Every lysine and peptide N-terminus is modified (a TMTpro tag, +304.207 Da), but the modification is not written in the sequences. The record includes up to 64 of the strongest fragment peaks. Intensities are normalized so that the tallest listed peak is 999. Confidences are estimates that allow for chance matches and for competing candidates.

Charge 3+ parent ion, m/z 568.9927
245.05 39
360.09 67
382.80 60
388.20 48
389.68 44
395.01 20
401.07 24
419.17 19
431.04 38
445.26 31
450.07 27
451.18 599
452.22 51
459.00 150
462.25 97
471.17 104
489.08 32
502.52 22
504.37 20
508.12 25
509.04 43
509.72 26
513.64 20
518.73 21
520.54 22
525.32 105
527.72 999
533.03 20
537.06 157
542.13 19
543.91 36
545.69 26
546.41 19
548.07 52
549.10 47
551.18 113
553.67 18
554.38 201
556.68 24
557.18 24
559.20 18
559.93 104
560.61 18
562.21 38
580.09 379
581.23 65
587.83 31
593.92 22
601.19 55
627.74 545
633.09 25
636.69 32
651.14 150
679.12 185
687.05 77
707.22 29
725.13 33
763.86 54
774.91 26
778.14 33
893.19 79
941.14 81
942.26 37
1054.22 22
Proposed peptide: GYSLSELAEK (99%)
Mods: only the fixed ones | Elemental formula: C64[13C]14H127N13[15N]4O24 | Precursor mass error: -1.7 ppm | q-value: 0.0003 | Neutral mass: 1703.956 Da | Order not shown by the fragments: G1-Y2, S3-L4
Matched peaks:
245.05 39 ?
360.09 67 ?
382.80 60 ?
388.20 48 ?
389.68 44 ?
395.01 20 ?
401.07 24 ?
419.17 19 ?
431.04 38 ?
445.26 31 ?
450.07 27 ?
451.18 599 y1
452.22 51 y1 13C
459.00 150 ?
462.25 97 b6-18^2
471.17 104 b6^2
489.08 32 ?
502.52 22 ?
504.37 20 ?
508.12 25 ?
509.04 43 ?
509.72 26 ?
513.64 20 ?
518.73 21 ?
520.54 22 ?
525.32 105 b2
527.72 999 b7^2
533.03 20 ?
537.06 157 ?
542.13 19 ?
543.91 36 ?
545.69 26 ?
546.41 19 ?
548.07 52 ?
549.10 47 ?
551.18 113 ?
553.67 18 ?
554.38 201 b8-18^2
556.68 24 ?
557.18 24 ?
559.20 18 ?
559.93 104 ?
560.61 18 ?
562.21 38 y2-18
580.09 379 y2
581.23 65 y2 13C
587.83 31 ?
593.92 22 ?
601.19 55 ?
627.74 545 b9^2
633.09 25 ?
636.69 32 ?
651.14 150 y3
679.12 185 ?
687.05 77 ?
707.22 29 b4-18
725.13 33 b4
763.86 54 ?
774.91 26 ?
778.14 33 ?
893.19 79 y5
941.14 81 b6
942.26 37 b6 13C
1054.22 22 b7

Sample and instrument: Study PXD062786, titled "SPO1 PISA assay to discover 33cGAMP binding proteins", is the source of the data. Sample origin: Bacillus phage SPO1. Experimental condition: material: phage-infected cell lysate; extract: soluble protein after heat treatment (PISA); multiplexed conditions: buffer control, 3′3′-cGAMP 200 µM, 3′3′-cGG 200 µM; heat gradient 48–58 °C. Protease: trypsin. Mass spectrometer: Orbitrap Eclipse. Fragmentation method: CID. Fragments were measured at unit resolution, so match them within 0.5 m/z.